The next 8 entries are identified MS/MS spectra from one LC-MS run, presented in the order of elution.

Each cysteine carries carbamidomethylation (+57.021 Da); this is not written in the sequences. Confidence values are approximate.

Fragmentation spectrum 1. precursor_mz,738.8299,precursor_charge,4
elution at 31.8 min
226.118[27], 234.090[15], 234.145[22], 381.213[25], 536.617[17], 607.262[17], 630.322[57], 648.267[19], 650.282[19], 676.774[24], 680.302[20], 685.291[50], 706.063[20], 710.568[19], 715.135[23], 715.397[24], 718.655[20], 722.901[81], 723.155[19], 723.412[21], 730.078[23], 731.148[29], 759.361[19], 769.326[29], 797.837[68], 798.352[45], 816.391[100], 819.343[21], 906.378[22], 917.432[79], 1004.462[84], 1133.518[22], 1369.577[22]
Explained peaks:
234.145 y2
381.213 y3
759.361 y7
816.391 y8
917.432 y9
1004.462 y10
1133.518 y11
769.326 b7
906.378 b8
648.267 b11^2
676.774 b12^2
797.837 b13^2
607.262 b15^3
650.282 b16^3
234.090 a2
226.118 internal-PQ
Possible peptides:
- CTGHLAEHTQCGK(+114.04)PQESTGSGYAFSK - fairly confident, 90%
Mods: a diglycine remnant of ubiquitin on K13 | Molecular formula: C122H186N38O44S2 | Bond coverage: 12 of 25

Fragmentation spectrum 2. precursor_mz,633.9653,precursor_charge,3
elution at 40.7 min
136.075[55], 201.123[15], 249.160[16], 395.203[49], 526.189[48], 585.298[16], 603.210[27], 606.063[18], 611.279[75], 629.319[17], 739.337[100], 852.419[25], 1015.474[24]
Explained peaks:
395.203 y3
611.279 y5
739.337 y6
852.419 y7
1015.474 y8
629.319 y9^2
526.189 b5-H2O
585.298 internal-QDVK(+114.04)
136.075 Imm-Y
Possible peptides:
- EGNQDVK(+114.04)YIQTDGYR - fairly confident, 90%
Mods: a diglycine remnant of ubiquitin on K7 | Molecular formula: C80H122N24O30 | Bond coverage: 6 of 14

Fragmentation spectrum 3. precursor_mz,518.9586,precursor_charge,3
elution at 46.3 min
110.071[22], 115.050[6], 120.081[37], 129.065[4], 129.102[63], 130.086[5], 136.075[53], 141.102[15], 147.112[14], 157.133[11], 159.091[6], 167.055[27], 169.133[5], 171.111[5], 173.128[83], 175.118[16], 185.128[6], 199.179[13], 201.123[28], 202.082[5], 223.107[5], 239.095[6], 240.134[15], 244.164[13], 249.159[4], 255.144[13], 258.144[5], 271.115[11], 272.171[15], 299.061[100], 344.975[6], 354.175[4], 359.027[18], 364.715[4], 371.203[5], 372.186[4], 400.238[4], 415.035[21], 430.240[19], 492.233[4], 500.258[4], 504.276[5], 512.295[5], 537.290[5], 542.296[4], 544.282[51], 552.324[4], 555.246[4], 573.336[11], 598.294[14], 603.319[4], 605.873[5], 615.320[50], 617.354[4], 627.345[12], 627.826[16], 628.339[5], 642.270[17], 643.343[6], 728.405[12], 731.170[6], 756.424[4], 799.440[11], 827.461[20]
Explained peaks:
175.118 y1
272.171 y2
430.240 y4
544.282 y5
615.320 y6
728.405 y7
799.440 y8
201.123 b2
643.343 b5
756.424 b6
827.461 b7
255.144 y2-NH3
598.294 y6-NH3
173.128 a2
542.296 internal-VK(+114.04)EA
Possible peptides:
- TVK(+114.04)EALALANGTPR - confident, 99%
Mods: a diglycine remnant of ubiquitin on K3 | Molecular formula: C66H115N21O22 | Bond coverage: 9 of 13

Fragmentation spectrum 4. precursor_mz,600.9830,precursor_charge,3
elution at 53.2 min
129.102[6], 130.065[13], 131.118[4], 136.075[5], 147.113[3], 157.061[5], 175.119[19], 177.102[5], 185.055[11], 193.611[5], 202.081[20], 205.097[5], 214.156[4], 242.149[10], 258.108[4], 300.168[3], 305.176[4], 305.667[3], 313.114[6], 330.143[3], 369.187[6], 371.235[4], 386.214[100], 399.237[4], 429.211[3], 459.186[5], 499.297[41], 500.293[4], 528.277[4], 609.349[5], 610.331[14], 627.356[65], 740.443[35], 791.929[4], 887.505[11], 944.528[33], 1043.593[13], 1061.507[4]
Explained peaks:
175.119 y1
386.214 y3
193.611 y3^2
499.297 y4
627.356 y5
740.443 y6
887.505 y7
944.528 y8
1043.593 y9
202.081 b2
330.143 b3
459.186 b4
429.211 b7^2
1061.507 b9
369.187 y3-NH3
610.331 y5-NH3
305.667 y5-NH3^2
791.929 y13-NH3^2
185.055 b2-NH3
313.114 b3-NH3
177.102 internal-GF-CO
205.097 internal-GF
214.156 internal-LQ-CO
242.149 internal-LQ
258.108 internal-QE
300.168 internal-GK(+114.04)
399.237 internal-GK(+114.04)V
528.277 internal-EGK(+114.04)V
Possible peptides:
- SNQEGK(+114.04)VGFLQIPNR - confident, 99%
Mods: a diglycine remnant of ubiquitin on K6 | Molecular formula: C77H125N25O25 | Bond coverage: 11 of 14

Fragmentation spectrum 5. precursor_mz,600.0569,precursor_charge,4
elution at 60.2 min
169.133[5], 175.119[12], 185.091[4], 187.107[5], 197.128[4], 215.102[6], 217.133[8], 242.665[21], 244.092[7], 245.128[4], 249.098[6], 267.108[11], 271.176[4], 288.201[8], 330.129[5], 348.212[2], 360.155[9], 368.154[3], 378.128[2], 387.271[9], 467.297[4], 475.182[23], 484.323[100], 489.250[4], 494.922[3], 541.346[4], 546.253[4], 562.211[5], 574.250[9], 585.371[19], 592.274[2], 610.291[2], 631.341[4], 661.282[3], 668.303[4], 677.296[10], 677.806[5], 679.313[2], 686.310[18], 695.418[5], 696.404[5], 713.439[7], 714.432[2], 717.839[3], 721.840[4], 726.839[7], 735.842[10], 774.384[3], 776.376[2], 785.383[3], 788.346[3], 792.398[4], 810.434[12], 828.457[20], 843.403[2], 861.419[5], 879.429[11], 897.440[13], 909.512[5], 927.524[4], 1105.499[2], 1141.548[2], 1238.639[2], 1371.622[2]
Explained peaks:
175.119 y1
288.201 y2
387.271 y3
484.323 y4
242.665 y4^2
585.371 y5
828.457 y7
927.524 y8
267.108 b2
368.154 b3
610.291 b4
897.440 b7
1141.548 b9
1371.622 b11
686.310 b11^2
735.842 b12^2
785.383 b13^2
271.176 y2-NH3
467.297 y4-NH3
695.418 y6-H2O
696.404 y6-NH3
348.212 y6-H2O^2
810.434 y7-H2O
909.512 y8-H2O
1238.639 y11-H2O
249.098 b2-H2O
679.313 b5-H2O
792.398 b6-H2O
879.429 b7-H2O
677.296 b11-H2O^2
677.806 b11-NH3^2
726.839 b12-H2O^2
776.376 b13-H2O^2
169.133 internal-PV-CO
185.091 internal-SP
187.107 internal-DV-CO
197.128 internal-PV
215.102 internal-DV
217.133 internal-PF-CO
244.092 internal-DQ
245.128 internal-PF
330.129 internal-DDV
360.155 internal-PFD
378.128 internal-FDD
475.182 internal-PFDD
574.250 internal-PFDDV
Possible peptides:
- EHTK(+114.04)SLSPFDDVVDQTPVIR - confident, 99%
Mods: a diglycine remnant of ubiquitin on K4 | Molecular formula: C104H165N29O36 | Bond coverage: 13 of 19

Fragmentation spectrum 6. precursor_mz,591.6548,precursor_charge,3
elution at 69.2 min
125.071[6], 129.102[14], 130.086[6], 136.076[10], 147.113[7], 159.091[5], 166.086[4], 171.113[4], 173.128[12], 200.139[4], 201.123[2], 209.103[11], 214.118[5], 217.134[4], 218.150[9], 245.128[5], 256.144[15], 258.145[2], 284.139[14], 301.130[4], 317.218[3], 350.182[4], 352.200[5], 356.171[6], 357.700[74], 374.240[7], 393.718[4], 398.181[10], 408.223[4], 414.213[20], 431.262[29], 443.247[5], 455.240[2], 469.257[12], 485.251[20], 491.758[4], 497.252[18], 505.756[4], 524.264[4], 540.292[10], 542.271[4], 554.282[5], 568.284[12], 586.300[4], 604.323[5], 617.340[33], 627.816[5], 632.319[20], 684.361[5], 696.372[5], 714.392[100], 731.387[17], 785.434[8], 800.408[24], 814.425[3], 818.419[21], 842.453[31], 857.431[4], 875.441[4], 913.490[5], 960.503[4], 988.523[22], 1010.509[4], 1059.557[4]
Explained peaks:
147.113 y1
218.150 y2
317.218 y3
374.240 y4
431.262 y5
617.340 y6
714.392 y7
357.700 y7^2
785.434 y8
842.453 y9
414.213 b3
485.251 b4
632.319 b5
731.387 b6
818.419 b7
988.523 b9
1059.557 b10
129.102 y1-H2O
130.086 y1-NH3
200.139 y2-H2O
201.123 y2-NH3
800.408 b7-H2O
913.490 b8-H2O
604.323 a5
171.113 internal-LG
209.103 internal-HA
214.118 internal-GGV
256.144 internal-PW-CO
258.145 internal-SLG
284.139 internal-PW
301.130 internal-WGG
356.171 internal-HAF
398.181 internal-PWGG
455.240 internal-HAFV
469.257 internal-IHAF
497.252 internal-PWGGV
568.284 internal-PWGGVA
136.076 Imm-Y
159.091 Imm-W
Possible peptides:
- YIHAFVSLGAPWGGVAK - confident, 99%
Mods: none | Molecular formula: C86H125N21O20 | Bond coverage: 14 of 16

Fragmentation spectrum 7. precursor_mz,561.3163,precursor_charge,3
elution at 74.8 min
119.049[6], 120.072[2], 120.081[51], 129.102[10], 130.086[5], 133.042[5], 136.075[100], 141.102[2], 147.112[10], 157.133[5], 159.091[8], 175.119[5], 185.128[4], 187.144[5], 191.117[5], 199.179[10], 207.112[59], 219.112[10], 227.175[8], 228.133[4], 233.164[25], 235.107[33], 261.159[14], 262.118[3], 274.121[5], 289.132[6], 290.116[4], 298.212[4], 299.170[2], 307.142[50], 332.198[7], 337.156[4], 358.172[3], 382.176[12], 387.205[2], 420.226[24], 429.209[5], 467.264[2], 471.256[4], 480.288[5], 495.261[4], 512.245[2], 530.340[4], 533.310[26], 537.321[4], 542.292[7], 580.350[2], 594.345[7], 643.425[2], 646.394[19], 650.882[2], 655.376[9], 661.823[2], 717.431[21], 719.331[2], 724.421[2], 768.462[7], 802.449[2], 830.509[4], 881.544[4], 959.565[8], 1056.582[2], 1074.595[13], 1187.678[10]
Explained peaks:
147.112 y1
307.142 y2
420.226 y3
533.310 y4
646.394 y5
717.431 y6
959.565 y7
480.288 y7^2
1074.595 y8
1187.678 y9
594.345 y9^2
650.882 y10^2
724.421 y11^2
235.107 b2
382.176 b3
495.261 b4
129.102 y1-H2O
130.086 y1-NH3
289.132 y2-H2O
290.116 y2-NH3
1056.582 y8-H2O
207.112 a2
467.264 a4
157.133 internal-AL-CO
185.128 internal-AL
191.117 internal-AF-CO
199.179 internal-LL-CO
219.112 internal-AF
227.175 internal-LL
233.164 internal-FL-CO
261.159 internal-FL
274.121 internal-IC
298.212 internal-ALL
332.198 internal-AFL
358.172 internal-DK(+114.04)
387.205 internal-LIC
429.209 internal-DK(+114.04)A
471.256 internal-LDK(+114.04)
542.292 internal-LDK(+114.04)A
120.081 Imm-F
133.042 Imm-C(cam)
136.075 Imm-Y
Possible peptides:
- YAFLLDK(+114.04)ALLICK - confident, 99%
Mods: a diglycine remnant of ubiquitin on K7 | Molecular formula: C79H128N18O20S | Bond coverage: 11 of 12

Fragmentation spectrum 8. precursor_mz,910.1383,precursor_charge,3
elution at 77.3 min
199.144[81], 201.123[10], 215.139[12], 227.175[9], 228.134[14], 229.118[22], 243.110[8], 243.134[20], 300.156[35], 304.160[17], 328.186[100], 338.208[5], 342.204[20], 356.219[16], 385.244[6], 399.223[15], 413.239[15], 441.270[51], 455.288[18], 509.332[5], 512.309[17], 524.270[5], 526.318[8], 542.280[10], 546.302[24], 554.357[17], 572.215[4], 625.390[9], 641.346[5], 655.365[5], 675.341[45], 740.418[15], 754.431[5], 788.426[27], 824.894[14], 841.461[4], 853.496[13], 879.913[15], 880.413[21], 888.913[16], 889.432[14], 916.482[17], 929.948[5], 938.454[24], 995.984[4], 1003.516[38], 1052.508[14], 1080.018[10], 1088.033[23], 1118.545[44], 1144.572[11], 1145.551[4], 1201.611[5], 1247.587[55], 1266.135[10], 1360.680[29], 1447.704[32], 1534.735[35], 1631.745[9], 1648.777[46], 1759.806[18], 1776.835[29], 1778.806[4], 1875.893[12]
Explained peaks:
304.160 y2
546.302 y3
675.341 y4
788.426 y5
916.482 y6
1003.516 y7
1118.545 y8
1247.587 y9
1360.680 y10
1447.704 y11
1534.735 y12
1648.777 y13
824.894 y13^2
1776.835 y14
888.913 y14^2
1875.893 y15
938.454 y15^2
1052.508 y17^2
1088.033 y18^2
1144.572 y19^2
199.144 b2
328.186 b3
441.270 b4
554.357 b5
625.390 b6
740.418 b7
853.496 b8
1631.745 y13-NH3
1759.806 y14-NH3
879.913 y14-H2O^2
880.413 y14-NH3^2
929.948 y15-NH3^2
201.123 internal-SL
215.139 internal-EL-CO
227.175 internal-LL
228.134 internal-VQ
229.118 internal-VE
243.110 internal-QN
243.134 internal-EL
300.156 internal-LAD
338.208 internal-ELL-H2O
342.204 internal-VEL
356.219 internal-ELL
399.223 internal-ADIV
413.239 internal-LLAD
455.288 internal-VELL
Possible peptides:
- VVELLADIVQNSSLEDSQIEK(+114.04)ER - confident, 99%
Mods: a diglycine remnant of ubiquitin on K21 | Molecular formula: C115H194N32O44 | Bond coverage: 20 of 22

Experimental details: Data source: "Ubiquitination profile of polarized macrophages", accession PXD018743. The sample was taken from Mus musculus. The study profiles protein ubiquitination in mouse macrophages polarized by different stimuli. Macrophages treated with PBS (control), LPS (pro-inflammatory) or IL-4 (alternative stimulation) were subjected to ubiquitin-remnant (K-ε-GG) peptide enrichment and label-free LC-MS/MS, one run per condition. Urea lysis, DTT reduction, iodoacetamide alkylation, trypsin digestion, C18 desalting, K-ε-GG antibody enrichment (PTMScan); nanoLC on 30 cm C18 column, Q Exactive Plus data-dependent top 10, positive mode. Sample details: material: macrophages; treatment: interleukin-4; extract: K-ε-GG ubiquitin remnant peptide enrichment. The peptides result from digestion with trypsin. These are HCD spectra.